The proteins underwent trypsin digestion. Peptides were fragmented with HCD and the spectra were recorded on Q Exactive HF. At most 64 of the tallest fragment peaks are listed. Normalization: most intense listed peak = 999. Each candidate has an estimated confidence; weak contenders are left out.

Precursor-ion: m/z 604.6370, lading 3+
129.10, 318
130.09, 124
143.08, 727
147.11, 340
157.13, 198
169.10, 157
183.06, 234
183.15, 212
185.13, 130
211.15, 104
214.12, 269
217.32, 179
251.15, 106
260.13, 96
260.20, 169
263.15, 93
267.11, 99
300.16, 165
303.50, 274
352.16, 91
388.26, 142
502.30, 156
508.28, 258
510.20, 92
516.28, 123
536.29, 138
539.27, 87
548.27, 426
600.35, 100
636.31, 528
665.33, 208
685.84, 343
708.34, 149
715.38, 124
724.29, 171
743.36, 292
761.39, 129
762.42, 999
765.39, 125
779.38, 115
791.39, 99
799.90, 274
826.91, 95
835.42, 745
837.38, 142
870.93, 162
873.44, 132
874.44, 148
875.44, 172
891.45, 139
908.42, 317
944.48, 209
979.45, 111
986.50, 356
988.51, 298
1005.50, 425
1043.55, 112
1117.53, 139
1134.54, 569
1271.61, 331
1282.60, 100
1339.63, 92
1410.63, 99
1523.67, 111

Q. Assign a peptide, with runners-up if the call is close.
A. AAALDVHENEPYNGALK
Match probability: 0.99

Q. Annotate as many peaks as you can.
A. {"129.10": "y1-H2O", "130.09": "y1-NH3", "143.08": "b2", "147.11": "y1", "157.13": "int(AL-CO)", "185.13": "int(AL)", "214.12": "b3", "260.20": "y2", "267.11": "int(HE)", "300.16": "int(ALD)", "352.16": "int(DVH)", "388.26": "y4", "502.30": "y5", "636.31": "y11 2+", "685.84": "y12 2+", "743.36": "y13 2+", "762.42": "y7", "791.39": "y14-NH3 2+", "799.90": "y14 2+", "826.91": "y15-NH3 2+", "835.42": "y15 2+", "870.93": "y16 2+", "873.44": "y8-H2O", "874.44": "y8-NH3", "891.45": "y8", "1005.50": "y9", "1117.53": "y10-NH3", "1134.54": "y10", "1271.61": "y11"}

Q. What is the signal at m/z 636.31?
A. Identity of m/z 636.31: y11 2+ - the last 11 residues (HENEPYNGALK), charge 2+.

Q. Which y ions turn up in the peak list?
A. y1, y2, y4, y5, y7, y8, y9, y10, y11, y12, y13, y14, y15 and y16.